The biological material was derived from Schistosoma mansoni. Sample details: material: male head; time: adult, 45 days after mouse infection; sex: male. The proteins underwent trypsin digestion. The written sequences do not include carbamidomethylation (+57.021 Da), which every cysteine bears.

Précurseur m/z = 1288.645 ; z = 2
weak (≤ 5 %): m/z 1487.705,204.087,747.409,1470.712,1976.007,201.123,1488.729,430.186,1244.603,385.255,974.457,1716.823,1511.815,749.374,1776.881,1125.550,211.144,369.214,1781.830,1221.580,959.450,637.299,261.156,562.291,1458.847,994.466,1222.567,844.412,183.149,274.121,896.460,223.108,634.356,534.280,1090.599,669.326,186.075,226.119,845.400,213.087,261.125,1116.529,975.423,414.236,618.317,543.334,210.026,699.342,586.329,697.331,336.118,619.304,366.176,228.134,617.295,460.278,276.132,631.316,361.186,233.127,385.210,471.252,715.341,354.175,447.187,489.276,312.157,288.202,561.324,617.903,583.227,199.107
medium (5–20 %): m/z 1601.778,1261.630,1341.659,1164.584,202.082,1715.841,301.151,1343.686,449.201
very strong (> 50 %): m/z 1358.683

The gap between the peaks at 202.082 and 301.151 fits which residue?
That is a gap of 99.069, so it matches valine (V) (residue mass 99.068).

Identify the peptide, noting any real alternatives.
SNVLGYDLINEPPPGNFYSNPLR, probability 99%

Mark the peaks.
183.149 int(PL-28)
202.082 b2
211.144 int(PL)
228.134 int(IN)
288.202 y2
301.151 b3
336.118 int(GYD)
366.176 int(PPGN)
385.255 y3
414.236 b4
449.201 int(LGYD)
471.252 b5
586.329 y5
617.295 b6-17
631.316 y11^2
844.412 b8-18
845.400 b8-17
896.460 y7
1164.584 y10
1244.603 y11-17
1261.630 y11
1341.659 y12-17
1358.683 y12
1470.712 y13-17
1487.705 y13
1601.778 y14